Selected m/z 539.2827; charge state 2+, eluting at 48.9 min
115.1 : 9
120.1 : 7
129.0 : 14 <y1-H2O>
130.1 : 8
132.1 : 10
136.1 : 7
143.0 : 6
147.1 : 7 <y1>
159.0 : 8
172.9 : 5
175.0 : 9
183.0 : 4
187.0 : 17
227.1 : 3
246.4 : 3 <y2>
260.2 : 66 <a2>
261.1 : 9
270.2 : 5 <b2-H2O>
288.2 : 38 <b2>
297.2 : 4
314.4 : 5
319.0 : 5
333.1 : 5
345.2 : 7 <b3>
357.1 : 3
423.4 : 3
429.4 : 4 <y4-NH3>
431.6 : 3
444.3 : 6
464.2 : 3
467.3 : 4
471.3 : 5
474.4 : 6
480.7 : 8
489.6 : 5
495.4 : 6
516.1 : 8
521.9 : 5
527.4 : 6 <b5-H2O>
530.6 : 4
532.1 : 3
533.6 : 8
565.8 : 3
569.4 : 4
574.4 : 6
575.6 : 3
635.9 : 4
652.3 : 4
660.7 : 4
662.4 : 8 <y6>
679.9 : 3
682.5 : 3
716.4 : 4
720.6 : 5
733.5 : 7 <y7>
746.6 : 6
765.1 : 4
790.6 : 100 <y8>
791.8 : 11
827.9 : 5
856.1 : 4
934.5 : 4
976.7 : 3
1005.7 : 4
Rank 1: TWGAESLSVK (0.99)
Chemical formula: C48H76N12O16 | Matched intensity: 48% | Cleavages seen: 5 of 9 | Neutral mass: 1076.551 Da | Residues the ladder does not order: T1-W2, E5-S8

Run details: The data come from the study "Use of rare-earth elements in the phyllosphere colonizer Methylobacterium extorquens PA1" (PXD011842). Biological source: Methylorubrum extorquens PA1. The sample was digested using trypsin. Fragment spectra were generated by HCD and measured on Orbitrap Fusion. Fragments were measured at unit resolution, so match them within 0.5 m/z.